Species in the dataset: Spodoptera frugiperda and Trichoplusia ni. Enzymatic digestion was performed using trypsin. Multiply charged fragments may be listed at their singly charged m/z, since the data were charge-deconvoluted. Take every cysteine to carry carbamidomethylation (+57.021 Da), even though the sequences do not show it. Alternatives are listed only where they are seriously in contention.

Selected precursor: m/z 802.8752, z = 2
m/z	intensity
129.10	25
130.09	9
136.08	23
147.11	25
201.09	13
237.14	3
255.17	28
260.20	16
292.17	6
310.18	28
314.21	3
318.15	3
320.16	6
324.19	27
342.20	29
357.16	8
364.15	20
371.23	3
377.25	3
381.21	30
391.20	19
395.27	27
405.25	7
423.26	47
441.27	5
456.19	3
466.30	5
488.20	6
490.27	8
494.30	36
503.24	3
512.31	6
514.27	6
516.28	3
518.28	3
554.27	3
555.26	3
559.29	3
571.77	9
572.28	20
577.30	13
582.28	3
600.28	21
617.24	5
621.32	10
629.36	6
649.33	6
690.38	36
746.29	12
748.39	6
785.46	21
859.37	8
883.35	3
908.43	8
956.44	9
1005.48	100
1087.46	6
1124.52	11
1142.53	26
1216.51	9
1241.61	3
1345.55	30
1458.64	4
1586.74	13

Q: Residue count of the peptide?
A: The peptide has 13 residues.

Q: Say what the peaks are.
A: y1 = 147.11; y2 = 260.20; y4 = 518.28; y5 = 649.33; y6 = 748.39; y7 = 908.43; y8 = 1005.48; y8++ = 503.24; y9 = 1142.53; y9++ = 571.77; y10 = 1241.61; b2 = 201.09; b3 = 364.15; b5 = 600.28; b8 = 956.44; b9 = 1087.46; b10 = 1216.51; b11 = 1345.55; b12 = 1458.64; y1-H2O = 129.10; y1-NH3 = 130.09; y3-H2O = 371.23; y9-H2O = 1124.52; a5 = 572.28; internal-VH = 237.14; internal-PCV = 357.16; internal-PCVM = 488.20; internal-PCVME = 617.24; imm(Y) = 136.08

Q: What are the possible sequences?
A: EAYVHPCVMEELK, very high